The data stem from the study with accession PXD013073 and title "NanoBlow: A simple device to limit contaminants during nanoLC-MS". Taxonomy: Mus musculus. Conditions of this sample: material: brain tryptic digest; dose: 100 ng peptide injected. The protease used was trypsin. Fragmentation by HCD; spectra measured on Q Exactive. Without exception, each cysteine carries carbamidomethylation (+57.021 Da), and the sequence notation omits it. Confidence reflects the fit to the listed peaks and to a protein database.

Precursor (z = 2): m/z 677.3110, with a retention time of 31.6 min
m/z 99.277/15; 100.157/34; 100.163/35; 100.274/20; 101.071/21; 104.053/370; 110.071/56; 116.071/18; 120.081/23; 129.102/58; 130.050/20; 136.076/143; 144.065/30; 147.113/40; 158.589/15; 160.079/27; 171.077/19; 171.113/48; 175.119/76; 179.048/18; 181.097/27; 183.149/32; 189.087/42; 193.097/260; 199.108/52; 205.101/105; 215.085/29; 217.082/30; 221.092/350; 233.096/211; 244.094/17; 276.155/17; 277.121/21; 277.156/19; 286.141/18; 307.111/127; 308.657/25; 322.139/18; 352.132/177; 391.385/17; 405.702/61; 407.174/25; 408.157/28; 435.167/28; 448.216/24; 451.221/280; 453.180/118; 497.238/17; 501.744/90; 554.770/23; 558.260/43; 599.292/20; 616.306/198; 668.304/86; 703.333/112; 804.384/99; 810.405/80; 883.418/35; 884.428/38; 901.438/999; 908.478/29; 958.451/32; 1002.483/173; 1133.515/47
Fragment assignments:
104.053 imm M
136.076 imm Y
171.077 int TS-H2O
171.113 int TP-CO
175.119 y1
181.097 int TP-H2O
189.087 int TS
193.097 a2
199.108 int TP
205.101 int MT-CO
215.085 int MT-H2O
217.082 int SE
221.092 b2
233.096 int MT
286.141 int PTS
308.657 y6++
352.132 b3
435.167 b4-H2O
448.216 y4
451.221 y9++
453.180 b4
501.744 y10++
558.260 y11-H2O++
616.306 y6
668.304 prec-H2O++
703.333 y7
804.384 y8
883.418 y9-H2O
884.428 y9-H2O iso1
901.438 y9
1002.483 y10
1133.515 y11
Peptide: GYMTPTSPAGSER [0.99]
Modifications: none; Elemental formula: C56H88N16O21S; Monoisotopic mass: 1352.6031 Da; Explained intensity: 81%; Cleavages seen: 8 of 12; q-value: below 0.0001; From protein: Protein bassoon (Bsn, O88737); Position in protein: 1401-1413; Organism: Mus musculus; Observed mass: 1352.607 Da; Order not shown by the fragments: G1-Y2, P8-A9, G10-E12